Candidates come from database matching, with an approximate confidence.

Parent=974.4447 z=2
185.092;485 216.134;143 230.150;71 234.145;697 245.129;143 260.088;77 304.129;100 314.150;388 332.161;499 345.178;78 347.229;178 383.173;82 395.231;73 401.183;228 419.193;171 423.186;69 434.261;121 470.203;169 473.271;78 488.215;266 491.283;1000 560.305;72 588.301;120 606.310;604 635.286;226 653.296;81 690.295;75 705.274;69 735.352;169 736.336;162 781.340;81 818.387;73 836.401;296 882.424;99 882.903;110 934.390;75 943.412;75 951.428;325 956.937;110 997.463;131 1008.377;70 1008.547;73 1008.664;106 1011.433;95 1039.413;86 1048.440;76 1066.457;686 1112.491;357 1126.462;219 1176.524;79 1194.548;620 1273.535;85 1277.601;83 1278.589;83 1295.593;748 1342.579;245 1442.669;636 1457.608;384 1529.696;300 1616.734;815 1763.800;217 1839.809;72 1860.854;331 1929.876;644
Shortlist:
1. SPFSSFTKDDTEN(deam)GSLSK (0.99)
Modified residues: deamidation on N13; Calculated mass: 1946.8745 Da; Explained intensity: 81%; Backbone bonds with an ion: 16 of 17; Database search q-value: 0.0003; From protein: Nucleoporin NUP159 (NUP159, P40477); Organism: Saccharomyces cerevisiae; Order not fixed by the main ion series: S17-K18
Fragment assignments: b2 185.092 | y2-18 216.134 | TK internal 230.150 | y2 234.145 | PF internal 245.129 | N(deam)GS internal 260.088 | b3-18 314.150 | b3 332.161 | TKD internal 345.178 | y3 347.229 | b4-18 401.183 | b4 419.193 | SSFT internal 423.186 | y4 434.261 | y5-18 473.271 | b5-18 488.215 | y5 491.283 | y6-18 588.301 | y6 606.310 | b6-18 635.286 | b6 653.296 | y7 735.352 | b7-18 736.336 | y8-18 818.387 | y8 836.401 | y9 951.428 | b9 997.463 | y10-18 1048.440 | y10 1066.457 | b10 1112.491 | y11 1194.548 | y12 1295.593 | b12 1342.579 | y13 1442.669 | b13 1457.608 | y14 1529.696 | y15 1616.734 | y16 1763.800 | y17 1860.854

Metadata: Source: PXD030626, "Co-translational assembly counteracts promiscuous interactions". Sample species: Saccharomyces cerevisiae. Recorded for this sample: material: affinity pull-down eluate. enzyme=trypsin. Spectra were acquired on Orbitrap Fusion Lumos. Multiply charged fragments may be listed at their singly charged m/z, since the data were charge-deconvoluted.